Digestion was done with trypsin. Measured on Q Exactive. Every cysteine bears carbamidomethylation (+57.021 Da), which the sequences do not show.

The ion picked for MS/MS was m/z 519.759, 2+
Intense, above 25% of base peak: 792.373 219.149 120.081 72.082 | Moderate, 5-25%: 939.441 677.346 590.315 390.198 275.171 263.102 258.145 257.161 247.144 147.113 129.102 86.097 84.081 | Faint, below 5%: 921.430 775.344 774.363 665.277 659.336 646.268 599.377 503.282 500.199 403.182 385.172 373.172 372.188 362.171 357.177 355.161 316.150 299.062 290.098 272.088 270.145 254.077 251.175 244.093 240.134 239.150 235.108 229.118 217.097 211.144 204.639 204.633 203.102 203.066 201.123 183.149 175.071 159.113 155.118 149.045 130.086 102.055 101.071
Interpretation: VFDSSLDQK (0.99)
Elemental formula: C45H71N11O17
Matched intensity: 92%
Ions assigned: 72.082 -> immonium V; 84.081 -> immonium K-NH3; 86.097 -> immonium L/I; 101.071 -> immonium Q; 120.081 -> immonium F; 129.102 -> y1-H2O; 130.086 -> y1-NH3; 147.113 -> y1; 175.071 -> internal SS; 201.123 -> internal SL; 203.066 -> internal DS; 219.149 -> a2; 229.118 -> internal LD; 235.108 -> internal FD-CO; 244.093 -> internal DQ; 247.144 -> b2; 257.161 -> y2-H2O; 258.145 -> y2-NH3; 263.102 -> internal FD; 272.088 -> internal DSS-H2O; 275.171 -> y2; 290.098 -> internal DSS; 316.150 -> internal SLD; 357.177 -> internal LDQ; 362.171 -> b3; 372.188 -> y3-H2O; 373.172 -> y3-NH3; 390.198 -> y3; 403.182 -> internal DSSL; 503.282 -> y4; 590.315 -> y5; 659.336 -> y6-H2O; 677.346 -> y6; 774.363 -> y7-H2O; 775.344 -> y7-NH3; 792.373 -> y7; 921.430 -> y8-H2O; 939.441 -> y8